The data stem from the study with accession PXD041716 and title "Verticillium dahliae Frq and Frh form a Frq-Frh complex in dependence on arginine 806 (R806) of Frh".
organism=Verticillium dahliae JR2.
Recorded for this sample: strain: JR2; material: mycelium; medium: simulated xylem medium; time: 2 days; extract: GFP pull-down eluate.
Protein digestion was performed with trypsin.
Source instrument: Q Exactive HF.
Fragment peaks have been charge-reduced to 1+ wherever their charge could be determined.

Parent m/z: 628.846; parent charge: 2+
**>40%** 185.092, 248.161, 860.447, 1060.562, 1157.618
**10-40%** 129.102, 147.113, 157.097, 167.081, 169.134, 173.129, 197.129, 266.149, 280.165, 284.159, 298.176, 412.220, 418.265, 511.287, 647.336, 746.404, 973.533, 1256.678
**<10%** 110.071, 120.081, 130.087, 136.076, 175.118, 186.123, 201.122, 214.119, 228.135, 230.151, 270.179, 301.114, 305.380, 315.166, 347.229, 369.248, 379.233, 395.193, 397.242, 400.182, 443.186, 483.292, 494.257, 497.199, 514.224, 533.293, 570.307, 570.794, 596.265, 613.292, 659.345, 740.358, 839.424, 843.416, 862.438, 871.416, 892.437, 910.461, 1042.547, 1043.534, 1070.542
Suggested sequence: VPSINVNDAVTK
Certainty: confident, 99%
PTMs: none | Formula: C54H93N15O19 | Calculated mass: 1255.6772 Da | Explained intensity: 94% | Protein: Adenosylhomocysteinase (BJF96_g5168, A0A2J8F7L7) | Measured neutral mass: 1255.677 Da
Peak labels:
1157.618,y(11)
1060.562,y(10)
860.447,y(8)
248.161,y(2)
185.092,internal PS
169.134,a(2)
647.336,y(6)
973.533,y(9)
197.129,b(2)
284.159,b(3)
1256.678,precursor
746.404,y(7)
418.265,y(4)
129.102,y(1)-H2O
147.113,y(1)
157.097,internal PS-CO
280.165,internal PSI-H2O
173.129,internal SI-CO
412.220,internal PSIN
298.176,internal PSI
266.149,b(3)-H2O
167.081,internal PS-H2O
511.287,b(5)
910.461,b(9)
369.248,a(4)
130.087,y(1)-NH3
230.151,y(2)-H2O
347.229,y(3)
400.182,internal VNDA
214.119,internal NV
301.114,internal NDA
533.293,y(5)
839.424,b(8)
1043.534,y(10)-NH3
201.122,internal SI
1042.547,y(10)-H2O
483.292,a(5)
843.416,y(8)-NH3
570.307,y(11)-H2O^2+
186.123,internal NV-CO
570.794,y(11)-NH3^2+
397.242,b(4)
379.233,b(4)-H2O
443.186,internal NVND
228.135,internal IN
494.257,b(5)-NH3
315.166,y(6)-H2O^2+